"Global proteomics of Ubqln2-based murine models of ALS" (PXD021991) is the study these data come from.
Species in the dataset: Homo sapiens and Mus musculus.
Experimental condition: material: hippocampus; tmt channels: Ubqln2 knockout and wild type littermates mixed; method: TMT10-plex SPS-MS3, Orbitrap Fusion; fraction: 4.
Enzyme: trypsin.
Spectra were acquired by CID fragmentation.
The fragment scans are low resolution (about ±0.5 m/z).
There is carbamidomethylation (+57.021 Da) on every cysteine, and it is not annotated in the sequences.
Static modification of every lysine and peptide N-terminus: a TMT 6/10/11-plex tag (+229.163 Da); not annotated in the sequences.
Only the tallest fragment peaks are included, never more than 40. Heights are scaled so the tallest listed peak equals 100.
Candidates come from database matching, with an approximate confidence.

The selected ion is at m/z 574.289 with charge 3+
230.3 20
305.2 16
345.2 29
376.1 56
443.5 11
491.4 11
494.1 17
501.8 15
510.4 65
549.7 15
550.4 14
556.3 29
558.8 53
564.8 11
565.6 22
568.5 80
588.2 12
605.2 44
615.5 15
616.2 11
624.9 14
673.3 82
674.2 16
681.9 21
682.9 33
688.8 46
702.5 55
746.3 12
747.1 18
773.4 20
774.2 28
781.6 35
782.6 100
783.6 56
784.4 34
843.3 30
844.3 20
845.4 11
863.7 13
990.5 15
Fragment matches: b2^2+ 230.3, b1 345.2, y1 376.1, y2 491.4, b6^2+ 494.1, y6^2+ 510.4, b7-H2O^2+ 549.7, b7^2+ 558.8, parent-H2O^3+ 568.5, y3-NH3 588.2, y3 605.2, b8^2+ 616.2, b9^2+ 673.3, y9^2+ 688.8
Leading candidate: DNQDREENDK
Estimated probability: 99%
Mods: only the fixed ones; Matched intensity: 45%; Cleavages seen: 7 of 9; Stretches of unproven order: Q3-D4, R5-E6